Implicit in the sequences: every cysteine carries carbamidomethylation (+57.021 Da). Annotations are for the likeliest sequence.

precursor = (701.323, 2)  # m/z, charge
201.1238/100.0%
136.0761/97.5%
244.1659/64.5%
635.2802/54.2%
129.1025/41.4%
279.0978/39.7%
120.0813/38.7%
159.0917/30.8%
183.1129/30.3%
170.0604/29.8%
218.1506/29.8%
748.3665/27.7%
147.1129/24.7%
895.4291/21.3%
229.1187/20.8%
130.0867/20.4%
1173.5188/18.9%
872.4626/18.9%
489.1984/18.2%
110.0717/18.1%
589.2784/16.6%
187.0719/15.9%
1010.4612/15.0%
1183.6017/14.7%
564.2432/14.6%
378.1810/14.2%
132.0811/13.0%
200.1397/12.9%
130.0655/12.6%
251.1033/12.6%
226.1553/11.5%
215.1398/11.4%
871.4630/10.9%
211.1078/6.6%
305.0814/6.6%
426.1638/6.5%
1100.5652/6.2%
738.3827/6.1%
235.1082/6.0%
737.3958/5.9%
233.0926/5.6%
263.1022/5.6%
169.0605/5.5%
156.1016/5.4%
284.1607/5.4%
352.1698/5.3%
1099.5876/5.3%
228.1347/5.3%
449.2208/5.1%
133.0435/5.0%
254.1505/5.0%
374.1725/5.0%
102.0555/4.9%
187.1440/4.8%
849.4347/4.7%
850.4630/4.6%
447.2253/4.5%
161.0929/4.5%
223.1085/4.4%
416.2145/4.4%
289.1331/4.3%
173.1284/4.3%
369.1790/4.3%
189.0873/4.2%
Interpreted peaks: 147.11: y_1 | 218.15: y_2 | 378.18: y_3 | 449.22: y_4 | 564.24: y_5 | 635.28: y_6 | 748.37: y_7 | 895.43: y_8 | 1010.46: y_9 | 1173.52: y_10 | 229.12: b_2 | 129.10: y_1-H2O | 130.09: y_1-NH3 | 200.14: y_2-H2O | 211.11: b_2-H2O | 374.17: b_3-H2O | 489.20: b_4-H2O | 102.06: a_1 | 201.12: a_2 | 169.06: internal-AS[Formyl]-H2O | 187.07: internal-AS[Formyl] | 235.11: internal-DF-CO | 251.10: internal-YD-CO | 263.10: internal-DF | 279.10: internal-YD | 426.16: internal-YDF | 447.23: internal-DFLA | 120.08: immonium F | 133.04: immonium C(cam) | 136.08: immonium Y
What it could be:
1. EVYDFLAS[Formyl]ACAK - 90%
PTMs: formylation on S8 | Backbone bonds with an ion: 10 of 11 | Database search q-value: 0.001 | Protein match: Aconitate hydratase, mitochondrial (SMACR_03518, A0A8S9A201) | Position in protein: 153-164 | Protein's organism: Sordaria macrospora

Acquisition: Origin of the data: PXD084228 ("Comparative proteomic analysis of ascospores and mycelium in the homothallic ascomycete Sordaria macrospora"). The sample derives from Sordaria macrospora. Experimental condition: genotype: wild type; medium: SWG medium. enzyme=trypsin. How were the spectra acquired? On Q Exactive HF, using HCD.